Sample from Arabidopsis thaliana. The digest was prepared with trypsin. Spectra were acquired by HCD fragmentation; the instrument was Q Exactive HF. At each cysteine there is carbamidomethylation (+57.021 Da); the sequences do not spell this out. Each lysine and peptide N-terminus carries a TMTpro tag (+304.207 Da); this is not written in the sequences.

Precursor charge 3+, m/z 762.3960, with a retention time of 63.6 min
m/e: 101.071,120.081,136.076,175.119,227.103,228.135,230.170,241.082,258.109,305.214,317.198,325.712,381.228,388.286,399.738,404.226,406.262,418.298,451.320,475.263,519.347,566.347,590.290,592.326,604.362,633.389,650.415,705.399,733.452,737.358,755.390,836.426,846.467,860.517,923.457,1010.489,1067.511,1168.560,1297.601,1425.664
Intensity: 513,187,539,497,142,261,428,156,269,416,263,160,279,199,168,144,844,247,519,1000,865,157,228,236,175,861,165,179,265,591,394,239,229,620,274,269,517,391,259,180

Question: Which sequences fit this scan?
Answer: TINQVQETGSSVFDATQR, confident

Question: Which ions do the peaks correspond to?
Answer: 101.071 is immonium Q; 120.081 is immonium F; 175.119 is y1; 228.135 is internal-IN; 258.109 is internal-QE; 305.214 is cleaved tag; 404.226 is y3; 406.262 is b1; 475.263 is y4; 519.347 is b2; 590.290 is y5; 633.389 is b3; 737.358 is y6; 836.426 is y7; 860.517 is b5; 923.457 is y8; 1010.489 is y9; 1067.511 is y10; 1168.560 is y11; 1297.601 is y12; 1425.664 is y13

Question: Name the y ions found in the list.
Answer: y1, y3, y4, y5, y6, y7, y8, y9, y10, y11, y12 and y13.

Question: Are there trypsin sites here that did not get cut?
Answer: None were missed.